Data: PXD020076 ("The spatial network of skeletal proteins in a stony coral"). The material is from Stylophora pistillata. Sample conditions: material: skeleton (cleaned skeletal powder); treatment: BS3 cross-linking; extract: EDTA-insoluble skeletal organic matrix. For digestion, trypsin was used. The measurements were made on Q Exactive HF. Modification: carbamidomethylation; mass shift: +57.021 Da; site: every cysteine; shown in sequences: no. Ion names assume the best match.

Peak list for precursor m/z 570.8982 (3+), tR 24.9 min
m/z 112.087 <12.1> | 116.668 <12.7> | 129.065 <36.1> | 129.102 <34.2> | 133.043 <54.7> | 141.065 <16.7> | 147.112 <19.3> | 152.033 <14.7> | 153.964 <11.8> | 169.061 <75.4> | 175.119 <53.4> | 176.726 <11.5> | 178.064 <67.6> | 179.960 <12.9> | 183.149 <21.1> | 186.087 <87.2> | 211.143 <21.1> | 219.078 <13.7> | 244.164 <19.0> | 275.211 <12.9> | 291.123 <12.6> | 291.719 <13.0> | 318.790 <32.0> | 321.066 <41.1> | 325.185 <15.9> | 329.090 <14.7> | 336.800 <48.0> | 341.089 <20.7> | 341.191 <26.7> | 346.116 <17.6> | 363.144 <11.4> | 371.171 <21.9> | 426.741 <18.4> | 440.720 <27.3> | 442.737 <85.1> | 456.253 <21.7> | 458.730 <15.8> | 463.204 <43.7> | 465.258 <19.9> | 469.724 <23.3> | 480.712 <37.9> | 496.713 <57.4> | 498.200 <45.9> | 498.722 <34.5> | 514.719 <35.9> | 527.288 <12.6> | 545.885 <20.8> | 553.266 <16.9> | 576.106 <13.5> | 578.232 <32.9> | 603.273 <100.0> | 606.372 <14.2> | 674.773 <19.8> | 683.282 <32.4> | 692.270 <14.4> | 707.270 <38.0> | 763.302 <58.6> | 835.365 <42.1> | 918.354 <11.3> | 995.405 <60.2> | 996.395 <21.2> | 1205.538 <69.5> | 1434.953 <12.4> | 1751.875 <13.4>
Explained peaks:
y(1) +R	175.119
y(3) +QC	463.204
y(4) +D	578.232
y(5) +E	707.270
y(6) +K	835.365
y(7) +C	995.405
y(7)^2	498.200
y(9) +PI	1205.538
y(9)^2	603.273
y(10)^2 +C	683.282
y(11)^2 +C	763.302
b(2) +GQ	186.087
b(3) +C	346.116
y(10)-NH3^2	674.773
b(2)-NH3	169.061
b(3)-NH3	329.090
int(PI-CO)	183.149
int(PI)	211.143
int(CC)	321.066
int(CPI)	371.171
immonium R-NH3	112.087
immonium C(cam)	133.043
Suggested sequence: GQCCPICKEDQCR (99%)
Modified residues: only the fixed ones | Formula: C64H107N23O24S4 | Precursor error: -0.8 ppm | Explained intensity: 49% | Backbone bonds with an ion: 9 of 12 | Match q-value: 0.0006 | Protein: Protein kinase C-binding protein NELL2 (nell2, A0A2B4S1E1) | Protein positions: 349-361 | Residues whose order the peaks leave open: G1-Q2, P5-I6, Q11-C12